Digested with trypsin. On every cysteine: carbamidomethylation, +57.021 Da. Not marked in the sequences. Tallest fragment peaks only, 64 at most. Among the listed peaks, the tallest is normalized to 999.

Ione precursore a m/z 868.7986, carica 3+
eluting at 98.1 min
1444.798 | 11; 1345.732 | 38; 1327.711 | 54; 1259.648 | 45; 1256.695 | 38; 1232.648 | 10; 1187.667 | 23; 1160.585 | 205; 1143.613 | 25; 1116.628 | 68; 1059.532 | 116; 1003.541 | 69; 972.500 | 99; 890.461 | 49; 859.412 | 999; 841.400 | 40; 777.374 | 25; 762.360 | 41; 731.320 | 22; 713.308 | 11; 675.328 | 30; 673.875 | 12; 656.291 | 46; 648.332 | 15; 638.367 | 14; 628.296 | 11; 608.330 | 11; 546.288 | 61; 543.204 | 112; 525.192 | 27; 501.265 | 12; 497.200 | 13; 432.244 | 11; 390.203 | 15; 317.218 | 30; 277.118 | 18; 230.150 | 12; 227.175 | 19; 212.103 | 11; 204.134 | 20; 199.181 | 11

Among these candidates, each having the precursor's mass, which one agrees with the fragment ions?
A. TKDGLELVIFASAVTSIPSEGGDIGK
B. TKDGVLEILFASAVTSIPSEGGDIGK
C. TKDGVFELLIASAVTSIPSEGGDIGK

Answer: C, TKDGVFELLIASAVTSIPSEGGDIGK. Matches among the b and y ions: 16 for A, 17 for B and 21 for C.

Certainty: near certain
What each peak is:
m/z 199.181: LL-CO internal
m/z 204.134: y2
m/z 227.175: LL internal
m/z 230.150: b2
m/z 277.118: FE internal
m/z 317.218: y3
m/z 390.203: FEL internal
m/z 432.244: y4
m/z 501.265: b5
m/z 543.204: PSEGGD internal
m/z 546.288: y6
m/z 648.332: b6
m/z 675.328: y7
m/z 762.360: y8
m/z 777.374: b7
m/z 841.400: y9-H2O
m/z 859.412: y9
m/z 890.461: b8
m/z 972.500: y10
m/z 1003.541: b9
m/z 1059.532: y11
m/z 1116.628: b10
m/z 1160.585: y12
m/z 1187.667: b11
m/z 1256.695: b12-H2O
m/z 1259.648: y13
m/z 1327.711: b13-H2O
m/z 1345.732: b13
m/z 1444.798: b14